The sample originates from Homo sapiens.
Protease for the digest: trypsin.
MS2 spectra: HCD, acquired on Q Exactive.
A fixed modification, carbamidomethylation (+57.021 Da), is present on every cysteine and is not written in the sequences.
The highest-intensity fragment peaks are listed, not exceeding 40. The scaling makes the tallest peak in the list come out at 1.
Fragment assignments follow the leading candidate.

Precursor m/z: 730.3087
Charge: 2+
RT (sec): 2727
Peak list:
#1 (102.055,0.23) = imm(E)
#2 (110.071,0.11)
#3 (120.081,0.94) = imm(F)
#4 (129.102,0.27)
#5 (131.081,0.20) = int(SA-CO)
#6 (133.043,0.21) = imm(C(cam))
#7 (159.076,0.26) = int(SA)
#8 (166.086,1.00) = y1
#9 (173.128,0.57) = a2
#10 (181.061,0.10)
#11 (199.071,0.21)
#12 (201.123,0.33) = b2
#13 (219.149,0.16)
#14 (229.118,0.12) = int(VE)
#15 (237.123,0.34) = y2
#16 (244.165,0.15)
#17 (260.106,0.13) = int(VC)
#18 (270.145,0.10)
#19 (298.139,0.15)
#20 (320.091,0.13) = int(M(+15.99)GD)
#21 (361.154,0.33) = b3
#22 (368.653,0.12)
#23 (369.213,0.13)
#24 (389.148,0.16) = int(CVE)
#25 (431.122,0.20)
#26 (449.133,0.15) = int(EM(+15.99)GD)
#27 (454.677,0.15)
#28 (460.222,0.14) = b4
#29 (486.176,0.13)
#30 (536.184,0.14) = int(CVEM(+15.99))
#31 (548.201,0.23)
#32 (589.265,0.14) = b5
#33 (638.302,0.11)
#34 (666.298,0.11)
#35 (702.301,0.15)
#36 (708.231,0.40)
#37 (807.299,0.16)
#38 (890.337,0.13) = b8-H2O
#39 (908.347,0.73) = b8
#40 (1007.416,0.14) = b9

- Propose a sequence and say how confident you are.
  TVCVEM(+15.99)GDVESAF
P(correct): 0.99

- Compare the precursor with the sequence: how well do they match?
  The theoretical m/z is 730.3076, which gives an error of +1.5 ppm.

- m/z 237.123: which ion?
  m/z 237.123, ion y2, the last 2 residues (AF), charge 1+.